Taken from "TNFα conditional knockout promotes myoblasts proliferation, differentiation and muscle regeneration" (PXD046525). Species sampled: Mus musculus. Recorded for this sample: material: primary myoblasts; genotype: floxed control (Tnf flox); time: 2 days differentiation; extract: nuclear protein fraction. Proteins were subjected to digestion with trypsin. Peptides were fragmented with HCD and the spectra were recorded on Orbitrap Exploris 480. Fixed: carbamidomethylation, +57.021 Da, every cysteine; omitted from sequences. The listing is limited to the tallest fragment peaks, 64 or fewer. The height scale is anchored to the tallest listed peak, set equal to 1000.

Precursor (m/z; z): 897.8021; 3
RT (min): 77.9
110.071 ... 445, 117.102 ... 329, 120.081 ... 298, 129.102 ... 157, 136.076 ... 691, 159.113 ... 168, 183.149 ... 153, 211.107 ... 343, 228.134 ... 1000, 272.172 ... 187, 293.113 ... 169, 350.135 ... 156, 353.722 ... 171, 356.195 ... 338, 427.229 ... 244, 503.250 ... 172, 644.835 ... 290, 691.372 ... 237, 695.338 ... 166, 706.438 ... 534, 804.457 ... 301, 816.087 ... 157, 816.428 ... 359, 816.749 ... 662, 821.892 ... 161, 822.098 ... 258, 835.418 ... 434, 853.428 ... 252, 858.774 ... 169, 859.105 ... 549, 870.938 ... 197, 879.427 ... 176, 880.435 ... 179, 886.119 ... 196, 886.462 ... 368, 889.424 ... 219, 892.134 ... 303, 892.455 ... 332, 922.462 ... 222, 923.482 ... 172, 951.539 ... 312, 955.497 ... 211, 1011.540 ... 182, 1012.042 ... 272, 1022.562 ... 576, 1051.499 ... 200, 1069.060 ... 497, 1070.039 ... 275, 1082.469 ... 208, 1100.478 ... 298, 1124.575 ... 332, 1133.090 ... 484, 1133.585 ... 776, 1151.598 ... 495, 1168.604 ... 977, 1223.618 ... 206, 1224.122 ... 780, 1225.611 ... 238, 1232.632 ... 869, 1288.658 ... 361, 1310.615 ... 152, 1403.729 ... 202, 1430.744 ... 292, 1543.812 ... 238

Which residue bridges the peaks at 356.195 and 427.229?
Gap of 71.034 observed, consistent with residue mass 71.037 for alanine (A).

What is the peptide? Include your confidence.
VQQAQDLDHIIAAHEAFLNTITSR
Certainty: high, 99%

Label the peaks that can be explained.
228.134 b2; 1168.604 y21(2+); 1232.632 y22(2+); 1224.122 y22-NH3(2+); 1133.585 y10-H2O; 1022.562 y9; 1069.060 y19(2+); 1151.598 y10; 1133.090 y20(2+); 110.071 imm. H; 835.418 b15(2+); 1288.658 y11; 211.107 b2-NH3; 356.195 b3; 1124.575 y20-NH3(2+); 804.457 y7; 120.081 imm. F; 1430.744 y13; 644.835 y11(2+); 1012.042 y18(2+) 13C; 427.229 b4; 1543.812 y14; 691.372 y6; 1223.618 y22-H2O(2+); 1403.729 b13; 870.938 b16(2+); 1011.540 y18(2+)

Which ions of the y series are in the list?
y6, y7, y9, y10, y11, y13, y14, y18, y19, y20, y21 and y22.

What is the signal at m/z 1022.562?
m/z 1022.562 represents y9, namely the last 9 residues (AFLNTITSR), charge 1+.

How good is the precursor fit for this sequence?
The deviation from the calculated m/z of 897.7998 is +2.5 ppm.

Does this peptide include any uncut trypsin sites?
No, none.